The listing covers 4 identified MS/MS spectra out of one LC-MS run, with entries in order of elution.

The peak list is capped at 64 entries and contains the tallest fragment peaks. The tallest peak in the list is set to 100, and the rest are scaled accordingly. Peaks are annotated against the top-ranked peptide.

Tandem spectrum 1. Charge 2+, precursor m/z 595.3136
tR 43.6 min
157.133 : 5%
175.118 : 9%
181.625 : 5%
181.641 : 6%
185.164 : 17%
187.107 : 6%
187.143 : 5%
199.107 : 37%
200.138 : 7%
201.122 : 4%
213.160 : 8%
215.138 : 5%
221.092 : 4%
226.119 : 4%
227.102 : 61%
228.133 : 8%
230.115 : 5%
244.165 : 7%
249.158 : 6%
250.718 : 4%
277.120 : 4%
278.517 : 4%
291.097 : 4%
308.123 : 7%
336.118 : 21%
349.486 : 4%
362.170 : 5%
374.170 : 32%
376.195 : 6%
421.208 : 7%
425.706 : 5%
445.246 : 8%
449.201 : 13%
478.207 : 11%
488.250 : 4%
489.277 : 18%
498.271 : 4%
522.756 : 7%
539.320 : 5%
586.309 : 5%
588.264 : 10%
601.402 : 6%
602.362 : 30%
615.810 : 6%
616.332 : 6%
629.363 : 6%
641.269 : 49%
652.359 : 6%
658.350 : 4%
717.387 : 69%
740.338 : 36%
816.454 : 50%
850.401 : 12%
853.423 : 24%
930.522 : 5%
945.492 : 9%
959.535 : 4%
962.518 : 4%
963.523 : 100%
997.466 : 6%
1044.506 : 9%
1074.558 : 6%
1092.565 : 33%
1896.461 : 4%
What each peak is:
y8 963.523
y6 717.387
b2 227.102
y7 816.454
a2 199.107
y9 1092.565
b3 374.170
y5 602.362
y4 489.277
b5 588.264
y1 175.118
int(IN) 228.133
int(IN-CO) 200.138
y9-H2O 1074.558
y3 376.195
p-H2O(2+) 586.309
int(FVD) 362.170
int(EF) 277.120
Candidate peptides:
* PEFVDIINSR [99%]
PTMs: none

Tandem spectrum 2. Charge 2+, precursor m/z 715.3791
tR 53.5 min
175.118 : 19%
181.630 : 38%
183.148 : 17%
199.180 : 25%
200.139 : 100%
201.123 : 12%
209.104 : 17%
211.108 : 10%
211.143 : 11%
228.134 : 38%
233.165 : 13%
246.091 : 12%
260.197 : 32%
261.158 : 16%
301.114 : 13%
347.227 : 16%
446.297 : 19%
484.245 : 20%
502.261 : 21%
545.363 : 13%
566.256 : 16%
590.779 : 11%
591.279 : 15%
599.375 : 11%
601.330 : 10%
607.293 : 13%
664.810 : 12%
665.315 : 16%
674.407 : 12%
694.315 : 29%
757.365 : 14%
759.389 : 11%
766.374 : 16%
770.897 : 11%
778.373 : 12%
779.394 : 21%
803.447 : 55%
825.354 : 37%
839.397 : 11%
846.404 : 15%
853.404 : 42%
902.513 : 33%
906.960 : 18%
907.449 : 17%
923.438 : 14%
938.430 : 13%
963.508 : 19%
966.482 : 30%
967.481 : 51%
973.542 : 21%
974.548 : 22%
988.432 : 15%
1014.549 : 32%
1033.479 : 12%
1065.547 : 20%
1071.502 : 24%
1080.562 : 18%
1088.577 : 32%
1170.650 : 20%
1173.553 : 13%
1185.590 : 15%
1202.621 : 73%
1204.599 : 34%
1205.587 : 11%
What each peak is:
a2 200.139
y11 1202.621
y7 803.447
b2 228.134
y8 902.513
y10 1088.577
y2 260.197
y9 13C 974.548
y9 973.542
y4 446.297
y3 347.227
y11-NH3 1185.590
y5 545.363
int(NDA) 301.114
y6 674.407
b2-NH3 211.108
Candidate peptides:
* NLNDAVEEVVSLK [99%]
PTMs: none

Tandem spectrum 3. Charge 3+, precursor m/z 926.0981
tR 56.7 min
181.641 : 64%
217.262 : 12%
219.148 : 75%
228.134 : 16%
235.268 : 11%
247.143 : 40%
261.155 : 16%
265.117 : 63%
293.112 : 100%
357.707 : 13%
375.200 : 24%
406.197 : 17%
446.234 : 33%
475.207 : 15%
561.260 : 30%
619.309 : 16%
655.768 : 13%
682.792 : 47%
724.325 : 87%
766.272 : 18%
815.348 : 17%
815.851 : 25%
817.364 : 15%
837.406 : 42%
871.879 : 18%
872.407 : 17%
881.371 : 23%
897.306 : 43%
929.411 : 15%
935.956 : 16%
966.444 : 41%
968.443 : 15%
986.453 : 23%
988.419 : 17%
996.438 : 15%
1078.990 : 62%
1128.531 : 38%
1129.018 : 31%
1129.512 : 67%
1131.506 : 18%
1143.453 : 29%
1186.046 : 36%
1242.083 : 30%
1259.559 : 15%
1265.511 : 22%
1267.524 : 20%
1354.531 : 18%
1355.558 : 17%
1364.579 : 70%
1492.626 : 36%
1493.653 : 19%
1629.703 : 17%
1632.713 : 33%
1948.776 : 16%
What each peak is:
b2 293.112
y13 1364.579
a2 265.117
y20(2+) 1078.990
y13(2+) 682.792
y21(2+) 1128.531
y15 1492.626
y23(2+) 1242.083
y16(2+) 13C 815.851
y8 881.371
y12 1267.524
y16(2+) 815.348
b3 406.197
y16 1629.703
b5 619.309
y18(2+) 929.411
Candidate peptides:
* YELNVWLDLHGAPGSQNGFDNSGER picked at isotope +1 [90%]
PTMs: none

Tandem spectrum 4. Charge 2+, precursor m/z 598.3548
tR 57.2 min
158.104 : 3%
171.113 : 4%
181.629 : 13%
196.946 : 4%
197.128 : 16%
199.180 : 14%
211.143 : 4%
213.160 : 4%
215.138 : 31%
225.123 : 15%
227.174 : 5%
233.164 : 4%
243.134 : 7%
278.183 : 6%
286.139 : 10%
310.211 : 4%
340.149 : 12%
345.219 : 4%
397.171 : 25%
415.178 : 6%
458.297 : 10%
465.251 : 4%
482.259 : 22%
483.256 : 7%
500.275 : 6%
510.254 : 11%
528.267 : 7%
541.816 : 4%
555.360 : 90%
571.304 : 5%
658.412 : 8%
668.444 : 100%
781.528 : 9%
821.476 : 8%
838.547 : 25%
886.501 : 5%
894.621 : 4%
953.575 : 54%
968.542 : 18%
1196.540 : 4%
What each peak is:
y6 668.444
y5 555.360
y9 953.575
a2 215.138
y8 838.547
b4-H2O 397.171
b2-H2O 225.123
int(IL-CO) 199.180
b3-H2O 340.149
b5-H2O 510.254
int(LDG) 286.139
y7 781.528
b5 528.267
b2 243.134
y5(2+) 278.183
b4 415.178
int(IL) 227.174
int(PLV) 310.211
int(GI) 171.113
int(LP) 211.143
int(LV) 213.160
Candidate peptides:
* ELDGILPLVAR [99%]
PTMs: none

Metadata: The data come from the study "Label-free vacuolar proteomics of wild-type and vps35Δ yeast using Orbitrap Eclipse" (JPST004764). Biological source: Saccharomyces cerevisiae. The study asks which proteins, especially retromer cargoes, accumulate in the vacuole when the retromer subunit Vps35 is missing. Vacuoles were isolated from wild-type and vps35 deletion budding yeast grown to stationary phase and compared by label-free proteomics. The sample: strain: BY4741; material: isolated vacuoles; genotype: vps35 deletion; time: stationary phase. The proteins were cleaved with trypsin. The peptide ions were fragmented by HCD; the mass spectrometer was Orbitrap Eclipse.